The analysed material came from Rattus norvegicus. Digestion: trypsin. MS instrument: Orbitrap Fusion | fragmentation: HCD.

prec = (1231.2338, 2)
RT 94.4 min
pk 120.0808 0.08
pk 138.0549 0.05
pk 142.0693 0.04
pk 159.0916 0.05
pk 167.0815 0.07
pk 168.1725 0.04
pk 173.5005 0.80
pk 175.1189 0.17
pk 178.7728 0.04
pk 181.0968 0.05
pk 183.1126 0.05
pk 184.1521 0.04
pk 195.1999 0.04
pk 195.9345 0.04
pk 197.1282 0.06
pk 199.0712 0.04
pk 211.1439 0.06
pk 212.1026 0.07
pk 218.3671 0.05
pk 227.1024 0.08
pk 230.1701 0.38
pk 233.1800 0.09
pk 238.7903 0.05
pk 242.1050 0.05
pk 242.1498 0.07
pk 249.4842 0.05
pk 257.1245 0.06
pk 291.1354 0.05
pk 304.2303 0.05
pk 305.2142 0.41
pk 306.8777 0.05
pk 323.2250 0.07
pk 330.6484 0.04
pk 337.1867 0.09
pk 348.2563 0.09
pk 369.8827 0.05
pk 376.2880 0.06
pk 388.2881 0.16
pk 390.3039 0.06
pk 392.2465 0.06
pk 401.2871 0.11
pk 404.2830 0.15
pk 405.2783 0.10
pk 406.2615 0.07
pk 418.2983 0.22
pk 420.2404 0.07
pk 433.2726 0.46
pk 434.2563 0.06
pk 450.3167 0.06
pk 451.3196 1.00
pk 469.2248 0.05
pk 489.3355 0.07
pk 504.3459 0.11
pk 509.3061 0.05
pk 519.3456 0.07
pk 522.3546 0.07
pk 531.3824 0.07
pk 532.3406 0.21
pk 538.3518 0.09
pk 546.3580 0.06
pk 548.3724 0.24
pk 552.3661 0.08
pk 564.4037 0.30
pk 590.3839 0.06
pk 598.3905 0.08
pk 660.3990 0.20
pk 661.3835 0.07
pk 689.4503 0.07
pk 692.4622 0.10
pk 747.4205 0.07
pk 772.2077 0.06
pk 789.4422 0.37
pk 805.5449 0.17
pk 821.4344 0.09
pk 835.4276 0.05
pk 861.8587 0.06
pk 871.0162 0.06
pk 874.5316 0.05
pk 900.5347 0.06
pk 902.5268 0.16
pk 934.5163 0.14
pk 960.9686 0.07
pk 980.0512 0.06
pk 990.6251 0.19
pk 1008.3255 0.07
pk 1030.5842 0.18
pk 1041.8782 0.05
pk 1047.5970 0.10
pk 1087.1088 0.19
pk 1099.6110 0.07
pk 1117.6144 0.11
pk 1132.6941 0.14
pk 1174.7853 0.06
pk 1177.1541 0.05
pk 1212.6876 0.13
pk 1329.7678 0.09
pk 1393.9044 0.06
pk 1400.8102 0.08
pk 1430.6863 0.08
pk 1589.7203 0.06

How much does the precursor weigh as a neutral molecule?
By the relation M = (m/z − 1.00728) × 2, M is 2460.453 Da.

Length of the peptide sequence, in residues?
Residues: 17.

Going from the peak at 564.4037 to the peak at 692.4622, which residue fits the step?
Here the gap is 128.0585, a match for glutamine (Q) with its residue mass of 128.0586.

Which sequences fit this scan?
(tmtpro)-QVQELQSLVAAGQLQLK(tmtpro)
ID confidence: confident
Next best: none found

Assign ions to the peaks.
451.3196 y1 | 564.4037 y2 | 692.4622 y3 | 805.5449 y4 | 990.6251 y6 | 1132.6941 y8 | 433.2726 b1 | 532.3406 b2 | 660.3990 b3 | 789.4422 b4 | 902.5268 b5 | 1030.5842 b6 | 1117.6144 b7 | 1329.7678 b9 | 1400.8102 b10 | 1099.6110 b7-H2O | 1212.6876 b8-H2O | 405.2783 a1 | 504.3459 a2 | 874.5316 a5 | 242.1498 internal VAA | 257.1245 internal AGQ | 305.2142 whole tag

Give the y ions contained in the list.
y1, y2, y3, y4, y6 and y8.